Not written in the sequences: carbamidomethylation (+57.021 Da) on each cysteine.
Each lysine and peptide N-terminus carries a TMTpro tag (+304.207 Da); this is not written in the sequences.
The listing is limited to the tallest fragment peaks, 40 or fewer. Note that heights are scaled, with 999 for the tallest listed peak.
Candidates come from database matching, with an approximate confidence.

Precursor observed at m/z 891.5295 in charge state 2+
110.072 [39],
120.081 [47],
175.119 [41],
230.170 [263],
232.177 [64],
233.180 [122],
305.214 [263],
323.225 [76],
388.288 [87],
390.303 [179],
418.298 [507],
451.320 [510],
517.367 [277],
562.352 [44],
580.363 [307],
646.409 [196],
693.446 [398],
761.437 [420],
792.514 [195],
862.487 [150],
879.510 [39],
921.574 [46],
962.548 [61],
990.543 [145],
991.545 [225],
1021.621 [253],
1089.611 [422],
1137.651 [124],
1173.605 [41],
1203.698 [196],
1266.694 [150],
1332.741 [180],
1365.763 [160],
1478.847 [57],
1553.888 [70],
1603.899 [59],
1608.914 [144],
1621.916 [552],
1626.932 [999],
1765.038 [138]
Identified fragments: 305.214 (whole tag), 390.303 (a1), 418.298 (b1), 451.320 (y1), 517.367 (b2), 562.352 (y2-H2O), 580.363 (y2), 646.409 (b3), 693.446 (y3), 761.437 (b4), 792.514 (y4), 862.487 (b5), 962.548 (a6), 990.543 (b6), 1021.621 (y6), 1089.611 (b7)
Peptide: LVEDTQVLEK (prob. 99%)
Modifications: only the fixed ones | Chemical formula: C67[13C]14H138N14[15N]4O25 | Error: +0.7 ppm | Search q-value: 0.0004 | Taxon: Python bivittatus | Measured neutral mass: 1781.044 Da

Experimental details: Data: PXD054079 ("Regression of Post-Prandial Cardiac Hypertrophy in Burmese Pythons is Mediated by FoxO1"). Taxonomy: Python bivittatus. Digestion: trypsin. MS instrument: Q Exactive HF-X. Processing: isotope clusters collapsed and converted to charge 1; other peaks left as measured.